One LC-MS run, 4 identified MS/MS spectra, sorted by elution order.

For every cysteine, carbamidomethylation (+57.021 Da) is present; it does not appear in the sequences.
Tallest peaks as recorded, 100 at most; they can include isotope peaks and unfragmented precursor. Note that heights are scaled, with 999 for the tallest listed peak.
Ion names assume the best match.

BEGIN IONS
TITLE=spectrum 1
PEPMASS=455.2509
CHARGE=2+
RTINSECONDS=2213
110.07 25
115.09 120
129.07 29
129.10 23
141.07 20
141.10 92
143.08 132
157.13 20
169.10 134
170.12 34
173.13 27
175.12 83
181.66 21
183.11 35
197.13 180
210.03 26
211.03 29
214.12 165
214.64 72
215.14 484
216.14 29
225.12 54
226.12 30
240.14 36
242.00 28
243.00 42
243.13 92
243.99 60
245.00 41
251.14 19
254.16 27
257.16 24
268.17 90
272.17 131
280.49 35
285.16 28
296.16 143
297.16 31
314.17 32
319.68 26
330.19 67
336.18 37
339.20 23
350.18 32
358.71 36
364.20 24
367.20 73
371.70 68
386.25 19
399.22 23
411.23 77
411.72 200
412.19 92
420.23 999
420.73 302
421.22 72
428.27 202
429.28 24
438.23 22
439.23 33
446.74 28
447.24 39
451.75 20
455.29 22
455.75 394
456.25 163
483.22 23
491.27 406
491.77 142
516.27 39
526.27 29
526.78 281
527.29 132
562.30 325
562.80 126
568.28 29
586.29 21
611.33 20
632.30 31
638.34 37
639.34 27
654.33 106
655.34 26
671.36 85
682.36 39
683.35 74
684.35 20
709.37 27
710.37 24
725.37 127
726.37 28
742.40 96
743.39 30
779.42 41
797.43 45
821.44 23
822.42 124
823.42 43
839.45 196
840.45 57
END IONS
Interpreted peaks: 110.07 [imm H]; 129.10 [y1-H2O+]; 173.13 [a2+]; 183.11 [b2-H2O+]; 319.68 [y5++]; 446.74 [precursor-NH3++]; 638.34 [y5+]; 639.34 [y5+ isotope]; 709.37 [y6+]
Proposed sequence: VTAPAHWK, good
Bonds covered: 2 of 7 | Protein match: Aminopeptidase N (pepN, L7N655)
Probable second peptide in the scan: ELAAAAPAGADRPR, 3+, precursor 455.91. Ions: 175.12 [y1+]; 243.13 [b2+]; 272.17 [y2+]; 314.17 [b3+]; 428.27 [y3+]; 527.29 [b6+]; 671.36 [y6+]; 742.40 [y7+]; 839.45 [y8+]

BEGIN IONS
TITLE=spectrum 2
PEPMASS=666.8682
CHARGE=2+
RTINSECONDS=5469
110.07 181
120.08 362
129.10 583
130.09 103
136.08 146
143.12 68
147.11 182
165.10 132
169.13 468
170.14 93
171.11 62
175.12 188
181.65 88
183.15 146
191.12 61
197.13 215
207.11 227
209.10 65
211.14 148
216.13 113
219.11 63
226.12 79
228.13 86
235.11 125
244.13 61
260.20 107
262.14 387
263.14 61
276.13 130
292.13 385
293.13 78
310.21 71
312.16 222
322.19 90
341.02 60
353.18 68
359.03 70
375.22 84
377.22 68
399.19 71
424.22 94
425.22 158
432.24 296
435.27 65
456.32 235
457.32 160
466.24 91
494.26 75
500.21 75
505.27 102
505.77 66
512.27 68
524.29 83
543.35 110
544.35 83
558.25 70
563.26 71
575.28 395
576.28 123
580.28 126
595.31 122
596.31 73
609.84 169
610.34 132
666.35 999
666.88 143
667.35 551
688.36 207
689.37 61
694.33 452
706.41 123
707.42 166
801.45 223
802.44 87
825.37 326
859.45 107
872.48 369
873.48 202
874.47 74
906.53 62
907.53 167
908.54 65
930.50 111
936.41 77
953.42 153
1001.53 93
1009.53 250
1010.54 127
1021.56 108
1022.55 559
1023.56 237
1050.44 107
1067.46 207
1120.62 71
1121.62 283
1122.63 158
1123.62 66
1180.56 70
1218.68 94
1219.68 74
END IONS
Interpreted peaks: 120.08 [imm F]; 175.12 [y1+]; 191.12 [a2+]; 219.11 [b2+]; 859.45 [y9+]; 930.50 [y10+]; 1001.53 [y11+]
Proposed sequence: FAIAAAETVAAAAR, good
Bonds covered: 5 of 13 | Protein match: Possible magnesium chelatase (Rv0958, P71552)
Probable second peptide in the scan: IPVDSIYSPVLK, 2+, precursor 665.89. Ions: 147.11 [y1+]; 211.14 [b2+]; 260.20 [y2+]; 310.21 [b3+]; 456.32 [y4+]; 512.27 [b5+]; 543.35 [y5+]; 706.41 [y6+]; 1021.56 [y9+]; 1120.62 [y10+]

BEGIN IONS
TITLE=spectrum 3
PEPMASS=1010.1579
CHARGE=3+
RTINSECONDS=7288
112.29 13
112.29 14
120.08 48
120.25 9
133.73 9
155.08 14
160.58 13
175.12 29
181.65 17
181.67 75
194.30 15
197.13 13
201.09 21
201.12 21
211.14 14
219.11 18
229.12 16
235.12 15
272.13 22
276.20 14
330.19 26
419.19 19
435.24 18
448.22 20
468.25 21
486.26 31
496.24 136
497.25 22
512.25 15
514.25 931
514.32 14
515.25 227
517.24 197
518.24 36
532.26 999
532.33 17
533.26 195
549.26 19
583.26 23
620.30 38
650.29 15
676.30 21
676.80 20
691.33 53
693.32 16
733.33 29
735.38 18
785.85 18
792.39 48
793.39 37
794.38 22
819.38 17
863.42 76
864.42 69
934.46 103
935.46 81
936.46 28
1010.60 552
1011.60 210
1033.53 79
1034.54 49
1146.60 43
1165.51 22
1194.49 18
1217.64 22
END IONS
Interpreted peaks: 120.08 [imm F]; 175.12 [y1+]; 201.12 [b2+]; 272.13 [int. AEA]; 419.19 [int. AFAE]; 435.24 [b4+]; 448.22 [y4+]; 517.24 [b10-NH3++]; 549.26 [y5+]; 583.26 [b11++]; 620.30 [y6+]; 691.33 [y7+]; 792.39 [y8+]; 793.39 [y8+ isotope]; 863.42 [y9+]; 864.42 [y9+ isotope]; 934.46 [y10+]; 935.46 [y10+ isotope]; 1033.53 [y11+]; 1034.54 [y11+ isotope]; 1146.60 [y12+]; 1165.51 [b11+]; 1217.64 [y13+]
Proposed sequence: ISPHVDNTADDLDAFAEALVAATAATSGER, good
Bonds covered: 14 of 29 | Protein match: Probable hercynylcysteine sulfoxide lyase (egtE, O69668)

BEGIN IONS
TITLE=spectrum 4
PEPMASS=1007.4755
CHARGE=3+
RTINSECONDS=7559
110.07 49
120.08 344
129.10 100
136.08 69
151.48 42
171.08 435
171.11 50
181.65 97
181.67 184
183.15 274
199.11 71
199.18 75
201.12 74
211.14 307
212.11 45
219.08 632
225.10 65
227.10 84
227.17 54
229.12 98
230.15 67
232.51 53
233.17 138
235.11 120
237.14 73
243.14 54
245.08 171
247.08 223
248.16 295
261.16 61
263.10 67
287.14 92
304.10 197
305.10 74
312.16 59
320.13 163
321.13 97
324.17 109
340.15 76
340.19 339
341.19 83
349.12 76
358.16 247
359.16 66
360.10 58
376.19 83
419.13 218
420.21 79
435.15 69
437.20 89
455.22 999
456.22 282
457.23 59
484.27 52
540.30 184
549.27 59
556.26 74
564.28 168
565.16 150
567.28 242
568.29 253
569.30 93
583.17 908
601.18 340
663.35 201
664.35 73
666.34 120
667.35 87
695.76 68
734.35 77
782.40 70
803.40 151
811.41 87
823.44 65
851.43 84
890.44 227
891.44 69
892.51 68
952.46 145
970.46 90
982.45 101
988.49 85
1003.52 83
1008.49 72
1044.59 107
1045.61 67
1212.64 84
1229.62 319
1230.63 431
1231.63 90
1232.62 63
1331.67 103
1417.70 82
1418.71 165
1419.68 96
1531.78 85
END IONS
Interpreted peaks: 110.07 [imm H]; 120.08 [imm F]; 129.10 [y1-H2O+]; 219.08 [a2+]; 230.15 [y2-H2O+]; 247.08 [b2+]; 248.16 [y2+]; 304.10 [b3+]; 305.10 [b3+ isotope]; 320.13 [int. GDF]; 324.17 [int. SHV]; 340.15 [int. LDE-H2O]; 340.19 [int. EPL]; 341.19 [int. EPL isotope]; 358.16 [int. LDE]; 376.19 [int. DFL]; 419.13 [b4+]; 420.21 [y4+]; 437.20 [y8-NH3++]; 455.22 [int. LDEP]; 456.22 [int. LDEP isotope]; 457.23 [int. LDEP 2nd isotope]; 549.27 [y5-H2O+]; 564.28 [int. PEISH]; 567.28 [y5+]; 663.35 [int. PEISHV]; 664.35 [int. PEISHV isotope]; 666.34 [y6+]; 667.35 [y6+ isotope]; 803.40 [y7+]; 890.44 [y8+]; 891.44 [y8+ isotope]; 1003.52 [y9+]; 1229.62 [y11+]; 1230.63 [y11+ isotope]; 1231.63 [y11+ 2nd isotope]; 1417.70 [y13+]
Proposed sequence: DMGDFLDEPLEDILSTPEISHVFGDTK, good
Bonds covered: 12 of 26 | Protein match: Probable inactive lipase Rv1592c (Rv1592c, P9WK89)

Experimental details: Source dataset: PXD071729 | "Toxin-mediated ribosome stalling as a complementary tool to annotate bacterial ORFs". The sample comes from Mycobacterium tuberculosis H37Rv. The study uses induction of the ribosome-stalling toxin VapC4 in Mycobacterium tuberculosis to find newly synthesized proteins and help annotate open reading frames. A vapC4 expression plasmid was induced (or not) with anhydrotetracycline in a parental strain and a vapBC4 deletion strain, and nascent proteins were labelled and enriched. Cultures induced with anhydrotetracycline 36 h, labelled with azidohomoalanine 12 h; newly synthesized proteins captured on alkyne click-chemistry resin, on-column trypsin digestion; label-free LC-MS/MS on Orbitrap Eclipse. Protease for the digest: trypsin. Acquired on Orbitrap Eclipse.